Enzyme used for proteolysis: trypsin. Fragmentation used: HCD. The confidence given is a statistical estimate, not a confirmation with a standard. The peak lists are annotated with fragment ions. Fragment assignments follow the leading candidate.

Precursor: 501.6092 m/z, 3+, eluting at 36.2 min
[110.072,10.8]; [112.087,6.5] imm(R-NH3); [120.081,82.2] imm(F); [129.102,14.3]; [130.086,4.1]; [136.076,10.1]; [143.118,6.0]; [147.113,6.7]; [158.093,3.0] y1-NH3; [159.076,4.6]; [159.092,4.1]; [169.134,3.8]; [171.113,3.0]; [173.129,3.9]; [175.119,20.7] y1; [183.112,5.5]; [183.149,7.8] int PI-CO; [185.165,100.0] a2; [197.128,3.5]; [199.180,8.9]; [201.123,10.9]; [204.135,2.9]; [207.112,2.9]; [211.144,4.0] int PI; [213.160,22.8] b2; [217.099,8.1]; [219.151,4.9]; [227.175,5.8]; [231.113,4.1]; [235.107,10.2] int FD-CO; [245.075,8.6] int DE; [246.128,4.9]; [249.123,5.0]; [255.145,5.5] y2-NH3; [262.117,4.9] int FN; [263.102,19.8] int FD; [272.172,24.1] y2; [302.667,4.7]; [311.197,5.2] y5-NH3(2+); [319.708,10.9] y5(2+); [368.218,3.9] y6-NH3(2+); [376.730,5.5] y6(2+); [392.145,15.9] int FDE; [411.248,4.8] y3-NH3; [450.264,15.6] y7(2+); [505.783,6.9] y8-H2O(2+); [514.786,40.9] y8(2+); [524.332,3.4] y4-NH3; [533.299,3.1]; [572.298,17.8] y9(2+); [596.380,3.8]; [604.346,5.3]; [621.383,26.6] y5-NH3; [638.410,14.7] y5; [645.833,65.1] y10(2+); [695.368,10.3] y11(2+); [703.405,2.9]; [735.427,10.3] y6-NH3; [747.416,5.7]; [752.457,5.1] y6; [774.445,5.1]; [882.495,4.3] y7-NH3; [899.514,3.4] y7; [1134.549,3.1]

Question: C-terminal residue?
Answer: Arginine, written R.

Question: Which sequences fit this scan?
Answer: LVFDEFNPIRPR (secure, 99%)